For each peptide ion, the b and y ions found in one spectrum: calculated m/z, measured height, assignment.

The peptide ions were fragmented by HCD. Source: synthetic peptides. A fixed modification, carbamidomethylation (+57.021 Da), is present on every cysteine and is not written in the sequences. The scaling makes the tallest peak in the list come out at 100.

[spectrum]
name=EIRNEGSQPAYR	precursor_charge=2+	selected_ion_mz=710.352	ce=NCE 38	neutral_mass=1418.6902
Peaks
175.119  59 y1
243.134  4 b2
338.182  7 y2
350.175  3 b6^2
399.235  14 b3
409.219  4 y3
457.720  5 b8^2
506.272  41 y4
513.278  6 b4
589.289  10 y10^2
634.331  8 y5
642.321  12 b5
645.831  100 y11^2
699.342  4 b6
721.363  11 y6
778.384  52 y7
786.374  14 b7
907.427  22 y8
914.433  47 b8
1011.485  2 b9
1021.470  38 y9
1082.522  16 b10
1245.586  7 b11

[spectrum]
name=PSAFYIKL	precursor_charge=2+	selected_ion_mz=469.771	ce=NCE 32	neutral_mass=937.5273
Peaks
132.102  11 y1
185.092  36 b2
256.129  40 b3
260.197  100 y2
373.281  17 y3
403.198  48 b4
536.344  13 y4
566.261  64 b5
679.345  9 b6
683.413  10 y5
754.450  16 y6
841.482  35 y7

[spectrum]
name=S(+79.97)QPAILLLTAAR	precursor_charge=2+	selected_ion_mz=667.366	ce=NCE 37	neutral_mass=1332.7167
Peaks
175.119  12 y1
246.156  4 y2
296.064  5 b2
317.193  7 y3
393.117  2 b3
418.241  22 y4
464.154  2 b4
519.837  7 y10^2
531.325  39 y5
644.409  60 y6
757.493  100 y7
870.577  56 y8
941.614  59 y9
1038.667  98 y10

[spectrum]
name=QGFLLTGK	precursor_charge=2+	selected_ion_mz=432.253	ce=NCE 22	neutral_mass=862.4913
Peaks
147.113  5 y1
186.087  6 b2
204.134  28 y2
266.179  4 y5^2
305.182  90 y3
333.156  4 b3
339.713  10 y6^2
418.266  100 y4
446.240  1 b4
531.350  29 y5
678.419  16 y6
717.393  2 b7
735.440  13 y7

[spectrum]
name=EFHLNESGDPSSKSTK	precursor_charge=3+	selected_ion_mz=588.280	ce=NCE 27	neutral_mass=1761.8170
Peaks
335.193  2 y3
367.706  100 y7^2
414.177  7 b3
425.219  4 y8^2
429.193  2 b7^2
453.730  2 y9^2
497.246  5 y10^2
515.217  4 b9^2
527.261  3 b4
550.320  4 y5
561.767  1 y11^2
618.789  7 y12^2
637.352  8 y6
641.304  2 b5
675.331  10 y13^2
734.404  26 y7
743.860  10 y14^2
770.347  6 b6
849.431  2 y8
857.379  2 b7
906.453  3 y9
914.400  2 b8
993.485  1 y10
1029.427  19 b9

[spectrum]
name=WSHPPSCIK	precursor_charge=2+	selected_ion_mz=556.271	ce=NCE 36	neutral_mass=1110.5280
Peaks
147.113  13 y1
260.197  3 y2
351.186  12 y6^2
411.178  10 b3
419.716  7 y7^2
420.228  6 y3
507.260  5 y4
604.312  26 y5
692.315  2 b6
701.365  100 y6
838.424  2 y7
852.346  4 b7
925.456  3 y8

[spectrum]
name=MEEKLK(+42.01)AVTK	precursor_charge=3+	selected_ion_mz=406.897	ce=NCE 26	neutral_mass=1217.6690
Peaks
147.113  48 y1
248.160  60 y2
261.090  19 b2
294.689  3 y5^2
347.229  16 y3
351.231  2 y6^2
401.212  19 b6^2
415.279  44 y7^2
418.266  34 y4
479.800  60 y8^2
544.322  100 y9^2
588.372  39 y5
701.456  46 y6
829.551  13 y7
971.523  2 b8

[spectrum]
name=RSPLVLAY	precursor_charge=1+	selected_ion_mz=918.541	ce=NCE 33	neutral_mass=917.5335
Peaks
244.140  82 b2
253.118  13 y2
454.277  25 b4
465.271  11 y4
553.346  35 b5
578.355  8 y5
666.430  51 b6
675.408  29 y6
737.467  100 b7
762.440  6 y7

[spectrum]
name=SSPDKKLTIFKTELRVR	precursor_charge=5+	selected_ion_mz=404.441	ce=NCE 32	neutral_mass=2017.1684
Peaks
175.071  23 b2
175.119  19 y1
272.190  55 y4^2
274.187  4 y2
336.711  5 y5^2
350.214  12 y8^3
387.235  45 y6^2
387.908  5 y9^3
421.591  6 y10^3
451.283  58 y7^2
459.286  4 y11^3
501.984  8 y12^3
524.817  100 y8^2
543.373  3 y4
544.682  14 y13^3
581.359  26 y9^2
583.024  15 y14^3
615.359  2 b16^3
623.364  4 b11^2
631.883  27 y10^2
672.415  2 y5
688.425  20 y11^2
752.472  12 y12^2
756.425  5 b7
773.463  3 y6